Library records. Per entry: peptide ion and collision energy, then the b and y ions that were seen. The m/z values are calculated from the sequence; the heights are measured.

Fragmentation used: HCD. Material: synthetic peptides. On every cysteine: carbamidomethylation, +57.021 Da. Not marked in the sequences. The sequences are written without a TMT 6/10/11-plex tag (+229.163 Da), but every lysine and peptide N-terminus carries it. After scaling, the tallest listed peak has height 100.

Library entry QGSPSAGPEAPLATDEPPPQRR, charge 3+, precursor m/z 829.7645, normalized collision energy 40
375.722; 100 = y6++
814.426; 100 = b7+
175.119; 56 = y1+
502.282; 56 = b3+
757.404; 53 = b6+
750.437; 49 = y6+
327.196; 47 = y5++
1040.521; 39 = b9+
1111.558; 36 = b10+
686.367; 32 = b5+
358.229; 25 = b1+
440.243; 19 = y7++
415.250; 18 = b2+
879.480; 18 = y7+
653.384; 16 = y5+
1166.591; 15 = y10+
724.386; 14 = y13++
1065.532; 13 = y21++
688.868; 12 = y12++
556.331; 11 = y4+
331.220; 10 = y2+
993.506; 10 = y19++
1376.728; 8 = y12+
278.669; 7 = y4++
1095.554; 7 = y9+
994.506; 6 = y8+
583.799; 5 = y10++

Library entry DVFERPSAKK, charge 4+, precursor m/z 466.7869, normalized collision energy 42
494.831; 100 = y5++
345.197; 61 = b1+
444.266; 60 = b2+
591.334; 37 = b3+
446.305; 35 = y4++
507.317; 27 = y9+++
720.377; 20 = b4+
376.276; 19 = y1+
438.742; 17 = b5++
402.789; 15 = y3++
382.257; 9 = y6+++
367.270; 5 = y2++
330.223; 4 = y5+++
474.294; 4 = y8+++
710.937; 3 = y8++
496.957; 2 = b9+++
637.403; 2 = y7++
530.785; 1 = b7++

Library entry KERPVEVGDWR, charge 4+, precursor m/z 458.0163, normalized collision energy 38
361.198; 100 = y2+
490.289; 60 = b9+++
175.119; 20 = y1+
399.917; 13 = b6+++
533.247; 8 = y4+
599.371; 8 = b6++
451.947; 7 = b8+++
358.739; 6 = b2++
632.315; 5 = y5+
734.930; 4 = b9++
761.358; 4 = y6+
294.218; 3 = b1++
677.416; 3 = b8++
291.529; 2 = b3+++
432.940; 2 = b7+++
436.790; 2 = b3++
957.479; 2 = y8+
356.903; 1 = b5+++
476.225; 1 = y3+
534.850; 1 = b5++

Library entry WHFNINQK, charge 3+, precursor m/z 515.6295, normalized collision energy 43
553.308; 100 = b2+
277.158; 48 = b2++
376.276; 43 = y1+
416.250; 42 = b1+
407.714; 41 = b4++
618.377; 28 = y3+
504.334; 22 = y2+
350.692; 18 = b3++
700.377; 7 = b3+
814.420; 7 = b4+
731.461; 5 = y4+
464.256; 2 = b5++
845.504; 2 = y5+

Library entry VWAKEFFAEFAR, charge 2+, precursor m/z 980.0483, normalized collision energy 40
329.239; 100 = b1+
175.119; 93 = y1+
393.224; 54 = y3+
515.318; 48 = b2+
887.441; 36 = y7+
586.355; 34 = b3+
783.940; 34 = b9++
683.900; 31 = b7++
719.418; 30 = b8++
610.366; 27 = b6++
593.304; 19 = y5+
815.933; 17 = y11++
246.156; 15 = y2+
1072.656; 13 = b5+
943.613; 12 = b4+
740.373; 11 = y6+
1016.484; 11 = y8+
1630.858; 10 = y11+

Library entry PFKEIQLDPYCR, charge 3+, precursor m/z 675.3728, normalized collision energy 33
715.426; 100 = b8++
595.266; 74 = y4+
480.800; 11 = b4++
601.371; 11 = b6++
537.342; 8 = b5++
175.119; 5 = y1+
657.913; 5 = b7++
416.278; 3 = b3++
845.484; 2 = b10++
951.435; 2 = y7+
710.293; 1 = y5+
823.377; 1 = y6+

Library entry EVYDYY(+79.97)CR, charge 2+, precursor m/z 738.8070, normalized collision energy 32
736.371; 100 = b4+
741.243; 92 = y4+
359.213; 58 = b1+
458.281; 36 = b2+
175.119; 27 = y1+
899.435; 23 = b5+
1118.401; 19 = y7+
1019.333; 18 = y6+
621.345; 17 = b3+
1142.464; 12 = b6+
856.270; 11 = y5+
1302.495; 8 = b7+
335.150; 6 = y2+
578.179; 5 = y3+

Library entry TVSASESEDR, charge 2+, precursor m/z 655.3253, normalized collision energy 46
175.119; 100 = y1+
331.218; 40 = b1+
290.146; 31 = y2+
517.318; 27 = b3+
430.286; 20 = b2+
588.355; 18 = b4+
506.221; 17 = y4+
675.387; 14 = b5+
804.430; 11 = b6+
880.364; 8 = y8+
1135.532; 6 = b9+
722.295; 4 = y6+
979.433; 4 = y9+

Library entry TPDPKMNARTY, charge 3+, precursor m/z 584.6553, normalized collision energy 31
605.334; 100 = y8++
543.298; 43 = b3+
331.218; 6 = b1+
711.374; 6 = y10++
564.828; 2 = b6++
621.849; 2 = b7++
657.368; 1 = b8++